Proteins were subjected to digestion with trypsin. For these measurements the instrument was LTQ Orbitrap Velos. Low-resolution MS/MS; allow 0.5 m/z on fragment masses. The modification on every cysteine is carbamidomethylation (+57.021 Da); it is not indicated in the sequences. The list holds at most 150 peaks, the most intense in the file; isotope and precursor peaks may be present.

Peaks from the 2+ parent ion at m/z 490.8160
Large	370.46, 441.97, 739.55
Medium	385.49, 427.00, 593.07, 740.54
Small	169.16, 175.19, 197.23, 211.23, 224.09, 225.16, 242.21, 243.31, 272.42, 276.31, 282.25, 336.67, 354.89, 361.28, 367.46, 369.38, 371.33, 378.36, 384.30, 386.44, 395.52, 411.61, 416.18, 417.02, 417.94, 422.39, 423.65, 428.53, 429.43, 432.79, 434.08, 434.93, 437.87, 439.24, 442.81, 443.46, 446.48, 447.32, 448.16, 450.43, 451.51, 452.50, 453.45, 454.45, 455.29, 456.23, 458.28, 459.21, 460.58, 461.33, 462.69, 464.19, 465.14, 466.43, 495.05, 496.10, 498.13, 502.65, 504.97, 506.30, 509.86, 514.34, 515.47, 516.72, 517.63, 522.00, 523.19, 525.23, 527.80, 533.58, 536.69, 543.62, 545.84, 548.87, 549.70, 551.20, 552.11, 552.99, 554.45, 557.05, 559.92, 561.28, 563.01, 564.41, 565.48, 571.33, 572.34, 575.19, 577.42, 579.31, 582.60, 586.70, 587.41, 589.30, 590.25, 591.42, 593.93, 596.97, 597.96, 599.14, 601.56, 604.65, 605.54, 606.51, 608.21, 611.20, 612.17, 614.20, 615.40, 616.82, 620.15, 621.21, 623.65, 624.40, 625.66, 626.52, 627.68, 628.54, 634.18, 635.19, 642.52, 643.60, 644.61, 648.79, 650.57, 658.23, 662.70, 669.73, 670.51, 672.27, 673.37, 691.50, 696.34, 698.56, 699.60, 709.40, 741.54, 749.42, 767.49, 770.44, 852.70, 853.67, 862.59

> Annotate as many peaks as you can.
b2 242.21
y7²⁺ 370.46
y8²⁺ 427.00
y4 458.28
y5 571.33
y6 642.52
y7 739.55
y7 isotope 740.54
y8 852.70
y8 isotope 853.67

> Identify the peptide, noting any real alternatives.
1) KLPALSVPR, probability 99%

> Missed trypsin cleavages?
1, on the C-terminal side of K1.

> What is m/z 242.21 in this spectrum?
The signal at m/z 242.21 is annotated b2: the first 2 residues (KL), charge 1+.